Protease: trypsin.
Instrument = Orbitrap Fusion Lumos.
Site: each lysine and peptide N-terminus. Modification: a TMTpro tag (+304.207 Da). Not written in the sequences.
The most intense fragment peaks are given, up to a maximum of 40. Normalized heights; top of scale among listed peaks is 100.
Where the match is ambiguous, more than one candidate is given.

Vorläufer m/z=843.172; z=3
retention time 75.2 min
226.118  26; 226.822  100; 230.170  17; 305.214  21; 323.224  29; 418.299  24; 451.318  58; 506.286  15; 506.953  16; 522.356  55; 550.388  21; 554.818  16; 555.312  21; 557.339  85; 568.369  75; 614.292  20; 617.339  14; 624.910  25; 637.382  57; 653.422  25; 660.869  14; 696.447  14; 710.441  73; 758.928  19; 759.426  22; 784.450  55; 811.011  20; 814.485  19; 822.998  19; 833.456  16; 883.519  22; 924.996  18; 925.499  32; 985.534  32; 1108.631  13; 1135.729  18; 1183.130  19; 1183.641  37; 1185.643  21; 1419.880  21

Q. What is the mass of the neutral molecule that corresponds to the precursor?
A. The expression (m/z − 1.00728) × 3 evaluates to 2526.494 Da.

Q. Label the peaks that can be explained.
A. 226.118 = internal PQ | 305.214 = tag ion | 451.318 = y1 | 522.356 = y2 | 554.818 = y7^2+ | 568.369 = b5^2+ | 624.910 = b6^2+ | 637.382 = y3 | 653.422 = b7^2+ | 710.441 = b8^2+ | 784.450 = y4 | 814.485 = b10-17^2+ | 822.998 = b10^2+ | 883.519 = y5 | 1108.631 = y7 | 1135.729 = b5 | 1419.880 = b8

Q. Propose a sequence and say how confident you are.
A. KVLADIGNPQVFN(deam)AK
Assignment confidence: confident, 99%

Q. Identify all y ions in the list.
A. y1, y2, y3, y4, y5 and y7.

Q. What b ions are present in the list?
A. b5, b6, b7, b8 and b10.

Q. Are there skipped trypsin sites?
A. Count: 1. Location: after K1.